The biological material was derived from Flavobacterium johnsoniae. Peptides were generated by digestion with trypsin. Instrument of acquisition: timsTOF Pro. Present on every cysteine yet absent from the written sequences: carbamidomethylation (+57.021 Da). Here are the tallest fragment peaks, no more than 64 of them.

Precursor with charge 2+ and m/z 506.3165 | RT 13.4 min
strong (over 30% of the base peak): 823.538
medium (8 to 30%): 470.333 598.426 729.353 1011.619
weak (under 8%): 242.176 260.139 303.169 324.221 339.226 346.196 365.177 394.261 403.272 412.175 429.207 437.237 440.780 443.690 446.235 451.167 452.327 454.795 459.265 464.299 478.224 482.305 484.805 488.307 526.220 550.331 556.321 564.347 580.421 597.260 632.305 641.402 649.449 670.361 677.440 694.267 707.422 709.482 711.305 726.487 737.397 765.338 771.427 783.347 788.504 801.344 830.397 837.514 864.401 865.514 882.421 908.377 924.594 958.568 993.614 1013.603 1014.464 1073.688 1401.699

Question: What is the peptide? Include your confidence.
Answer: STPQKPILK
Estimated probability: 0.99

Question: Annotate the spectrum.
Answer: y4 at 470.333; int. PQKPI at 564.347; y5 at 598.426; y6 at 726.487; y7 at 823.538; a8 at 837.514; b8 at 865.514; y8 at 924.594; precursor at 1011.619

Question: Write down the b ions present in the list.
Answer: b8.

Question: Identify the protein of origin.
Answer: Phenylacetate-CoA ligase (SAMN05444388_101906, A0A1M5HL63), residues 323 to 331.